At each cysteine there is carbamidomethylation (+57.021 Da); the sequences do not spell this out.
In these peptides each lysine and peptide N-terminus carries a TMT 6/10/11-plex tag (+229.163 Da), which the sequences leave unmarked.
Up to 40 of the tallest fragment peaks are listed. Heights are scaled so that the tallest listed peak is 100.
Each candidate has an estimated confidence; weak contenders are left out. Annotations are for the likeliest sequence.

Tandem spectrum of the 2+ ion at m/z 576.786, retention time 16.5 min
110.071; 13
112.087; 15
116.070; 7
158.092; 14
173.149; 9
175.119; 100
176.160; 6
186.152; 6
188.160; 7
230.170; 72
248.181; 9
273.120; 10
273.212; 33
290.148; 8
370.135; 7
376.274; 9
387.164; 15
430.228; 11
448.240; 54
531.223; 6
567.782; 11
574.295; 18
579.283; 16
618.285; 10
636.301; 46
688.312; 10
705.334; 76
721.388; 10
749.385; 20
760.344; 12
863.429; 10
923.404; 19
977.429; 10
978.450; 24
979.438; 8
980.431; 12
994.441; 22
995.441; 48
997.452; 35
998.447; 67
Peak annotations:
175.119 y1
705.334 y6
230.170 intact tag
448.240 b1
636.301 b3
978.450 b6
749.385 b4
574.295 y5
579.283 b2
112.087 immonium R-NH3
387.164 y3-NH3
158.092 y1-NH3
567.782 parent-H2O++
618.285 b3-H2O
721.388 a4
273.120 y2-NH3
688.312 y6-NH3
863.429 b5
290.148 y2
Potential peptides: {"W(diox)MGLNDR": "highly likely"}
Modified residues: dioxidation on W1
Elemental formula: C46[13C]4H78N13[15N]O15S
Monoisotopic mass: 1151.5596 Da
Matched intensity: 60%
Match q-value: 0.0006
Protein match: Gamma-crystallin S (CRYGS, P22914)
Organism: Homo sapiens
Precursor neutral mass: 1151.557 Da

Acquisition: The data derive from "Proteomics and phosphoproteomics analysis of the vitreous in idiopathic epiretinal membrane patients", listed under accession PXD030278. The sample originates from Homo sapiens. Recorded for this sample: material: vitreous humor. The digestion used trypsin. The spectra come from Orbitrap Exploris 480, and fragmentation was by HCD.